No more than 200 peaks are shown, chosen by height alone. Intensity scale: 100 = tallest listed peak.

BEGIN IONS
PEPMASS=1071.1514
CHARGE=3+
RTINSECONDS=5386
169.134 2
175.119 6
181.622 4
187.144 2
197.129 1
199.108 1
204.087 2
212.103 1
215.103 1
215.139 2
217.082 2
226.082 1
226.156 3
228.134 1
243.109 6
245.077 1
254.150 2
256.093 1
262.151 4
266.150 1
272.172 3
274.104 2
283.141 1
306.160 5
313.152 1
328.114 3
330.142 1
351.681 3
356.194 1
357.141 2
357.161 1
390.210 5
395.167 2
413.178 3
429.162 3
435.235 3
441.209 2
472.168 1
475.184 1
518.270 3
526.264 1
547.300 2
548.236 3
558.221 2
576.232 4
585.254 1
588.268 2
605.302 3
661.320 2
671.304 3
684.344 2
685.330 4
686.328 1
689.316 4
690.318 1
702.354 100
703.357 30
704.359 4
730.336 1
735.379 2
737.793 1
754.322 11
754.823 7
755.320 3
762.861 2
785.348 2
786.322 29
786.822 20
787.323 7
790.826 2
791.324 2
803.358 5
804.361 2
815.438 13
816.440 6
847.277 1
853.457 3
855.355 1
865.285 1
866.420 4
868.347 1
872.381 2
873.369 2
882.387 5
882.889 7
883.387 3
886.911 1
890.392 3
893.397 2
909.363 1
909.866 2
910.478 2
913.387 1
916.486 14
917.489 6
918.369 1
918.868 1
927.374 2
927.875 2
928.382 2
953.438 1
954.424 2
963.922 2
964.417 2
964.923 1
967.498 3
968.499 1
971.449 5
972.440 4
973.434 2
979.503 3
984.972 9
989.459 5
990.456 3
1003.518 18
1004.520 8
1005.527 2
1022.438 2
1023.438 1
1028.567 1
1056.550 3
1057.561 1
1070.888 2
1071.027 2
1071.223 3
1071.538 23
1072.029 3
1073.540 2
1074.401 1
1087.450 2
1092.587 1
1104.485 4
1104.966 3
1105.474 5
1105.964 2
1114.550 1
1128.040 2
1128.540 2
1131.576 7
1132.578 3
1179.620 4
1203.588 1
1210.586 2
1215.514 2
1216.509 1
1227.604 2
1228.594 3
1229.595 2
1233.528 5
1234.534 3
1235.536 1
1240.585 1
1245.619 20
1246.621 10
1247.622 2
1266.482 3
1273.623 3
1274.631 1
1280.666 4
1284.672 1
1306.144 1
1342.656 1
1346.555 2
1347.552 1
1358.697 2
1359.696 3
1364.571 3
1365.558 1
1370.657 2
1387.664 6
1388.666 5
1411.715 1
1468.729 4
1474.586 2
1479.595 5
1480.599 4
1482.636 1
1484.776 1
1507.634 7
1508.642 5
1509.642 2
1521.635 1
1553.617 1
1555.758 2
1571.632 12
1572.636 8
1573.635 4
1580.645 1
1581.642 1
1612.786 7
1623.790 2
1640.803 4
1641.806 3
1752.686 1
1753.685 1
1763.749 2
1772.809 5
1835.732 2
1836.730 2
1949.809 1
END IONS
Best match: TPDDFLNSVDEMDTGDTINQSTLPSQQSR
Match confidence: 99%
Elemental formula: C131H207N37O55S; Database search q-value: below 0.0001; Protein match: Transcriptional coactivator YAP1 (Yap1, A0A9J7FXZ8); Protein positions: 402-430; Organism: Cricetulus griseus; Precursor neutral mass: 3210.432 Da; Order taken from the database: T1-P2, G15-D16
Peak identities: 702.35 is y6, 703.36 is y6 M+1, 1245.62 is y11, 1003.52 is y9, 916.49 is y8, 815.44 is y7, 1246.62 is y11 M+1, 1004.52 is y9 M+1, 1131.58 is y10, 816.44 is y7 M+1, 243.11 is int NQ, 175.12 is y1, 917.49 is y8 M+1, 1233.53 is b11, 390.21 is y3, 971.45 is b9-H2O, 1479.60 is b13, 803.36 is b7, 989.46 is b9, 689.32 is b6, 576.23 is b5, 262.15 is y2, 704.36 is y6 M+2, 685.33 is y6-NH3, 972.44 is b9-NH3, 1104.49 is b10, 1480.60 is b13 M+1, 1132.58 is y10 M+1, 429.16 is b4, 605.30 is y5, 1228.59 is y11-NH3, 990.46 is b9 M+1, 1364.57 is b12, 351.68 is y6²⁺, 548.24 is a5, 518.27 is y4, 1359.70 is y12 M+1, 890.39 is b8, 671.30 is b6-H2O, 328.11 is int PDD, 1234.53 is b11 M+1, 588.27 is int PDDFL, 1358.70 is y12, 872.38 is b8-H2O, 558.22 is b5-H2O, 187.14 is int TI-CO, 1215.51 is b11-H2O, 804.36 is b7 M+1, 873.37 is b8-NH3, 1835.73 is b17-H2O, 684.34 is y6-H2O, 1229.60 is y11-NH3 M+1, 215.14 is int TI, 1247.62 is y11 M+2, 785.35 is b7-H2O, 1227.60 is y11-H2O, 661.32 is a6, 274.10 is int DTG, 1346.56 is b12-H2O, 973.43 is b9-NH3 M+1, 1087.45 is b10-NH3, 1836.73 is b17-H2O M+1, 441.21 is int PSQQ, 1005.53 is y9 M+2, 217.08 is int DT, 1216.51 is b11-H2O M+1, 1114.55 is y10-NH3, 1949.81 is b18-NH3, 475.18 is int PDDF, 1753.69 is b16 M+1, 1752.69 is b16, 245.08 is int DE, 197.13 is int TI-H2O, 690.32 is b6 M+1, 1581.64 is b14 M+1, 1580.65 is b14, 356.19 is int INQ, 1235.54 is b11 M+2, 228.13 is int LN, 1347.55 is b12-H2O M+1, 686.33 is y6-NH3 M+1, 199.11 is b2, 215.10 is int VD, 330.14 is int NQS, 256.09 is int DTG-H2O, 313.15 is int PSQ

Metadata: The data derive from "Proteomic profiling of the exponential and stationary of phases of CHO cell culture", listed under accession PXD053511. The material is from Cricetulus griseus. Conditions of this sample: strain: CHO-K1GS (non-antibody producing); material: cell pellet; medium: CD FortiCHO with 4 mM L-glutamine; treatment: cycloheximide before harvest; dose: 100 µg/ml for 5 min; time: 96 h (exponential phase). Proteolytic enzyme: trypsin. MS instrument: Orbitrap Eclipse | fragmentation: HCD.